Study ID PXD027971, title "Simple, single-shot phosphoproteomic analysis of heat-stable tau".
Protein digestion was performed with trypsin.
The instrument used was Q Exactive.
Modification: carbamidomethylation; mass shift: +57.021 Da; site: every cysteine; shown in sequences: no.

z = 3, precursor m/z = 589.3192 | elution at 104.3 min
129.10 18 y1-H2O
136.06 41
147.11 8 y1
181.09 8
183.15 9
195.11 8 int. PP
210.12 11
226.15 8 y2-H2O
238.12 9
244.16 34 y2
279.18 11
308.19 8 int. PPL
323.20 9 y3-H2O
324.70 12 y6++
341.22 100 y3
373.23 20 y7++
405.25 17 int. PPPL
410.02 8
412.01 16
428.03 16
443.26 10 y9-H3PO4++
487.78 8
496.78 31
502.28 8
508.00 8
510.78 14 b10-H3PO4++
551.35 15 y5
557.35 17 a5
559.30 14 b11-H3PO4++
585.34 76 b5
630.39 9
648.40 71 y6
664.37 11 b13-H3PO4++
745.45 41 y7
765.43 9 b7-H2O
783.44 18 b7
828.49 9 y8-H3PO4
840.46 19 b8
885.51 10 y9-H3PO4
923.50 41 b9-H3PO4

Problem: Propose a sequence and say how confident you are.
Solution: LARPFPTGT[Phospho]PPPLPPK
Confidence: almost certain

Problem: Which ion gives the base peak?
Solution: m/z 341.22 is due to y3, that is, the last 3 residues (PPK), charge 1+.

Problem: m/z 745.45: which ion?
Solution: m/z 745.45 is labelled y7, which refers to the last 7 residues (PPPLPPK), charge 1+.